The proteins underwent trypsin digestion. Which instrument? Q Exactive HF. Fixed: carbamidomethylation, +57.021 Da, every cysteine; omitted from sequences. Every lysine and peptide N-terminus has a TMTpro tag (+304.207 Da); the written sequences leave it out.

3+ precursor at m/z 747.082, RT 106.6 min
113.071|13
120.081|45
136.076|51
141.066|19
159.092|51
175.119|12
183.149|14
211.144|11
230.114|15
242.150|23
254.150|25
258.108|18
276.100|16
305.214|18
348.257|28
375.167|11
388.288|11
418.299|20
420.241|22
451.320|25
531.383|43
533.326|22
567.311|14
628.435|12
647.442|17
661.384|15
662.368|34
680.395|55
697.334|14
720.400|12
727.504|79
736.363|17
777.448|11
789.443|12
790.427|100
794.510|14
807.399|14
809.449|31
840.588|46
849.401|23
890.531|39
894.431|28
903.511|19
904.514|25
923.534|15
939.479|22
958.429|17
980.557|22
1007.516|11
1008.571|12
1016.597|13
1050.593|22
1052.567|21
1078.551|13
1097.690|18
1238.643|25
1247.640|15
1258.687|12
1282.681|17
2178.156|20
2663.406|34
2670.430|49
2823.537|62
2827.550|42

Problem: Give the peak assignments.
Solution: 136.076 immonium Y; 175.119 y1; 305.214 whole tag; 418.299 b1; 531.383 b2; 628.435 b3; 727.504 b4; 736.363 y6-CH4SO; 807.399 y7-CH4SO; 840.588 b5; 894.431 y8-CH4SO; 958.429 y8; 1007.516 y9-CH4SO; 1078.551 y10-CH4SO; 1097.690 b7

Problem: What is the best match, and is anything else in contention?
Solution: LLPVLQEALSAYLDSM(ox)R
Estimated probability: 0.99

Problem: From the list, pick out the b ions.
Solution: b1, b2, b3, b4, b5 and b7.

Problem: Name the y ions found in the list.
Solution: y1 and y8.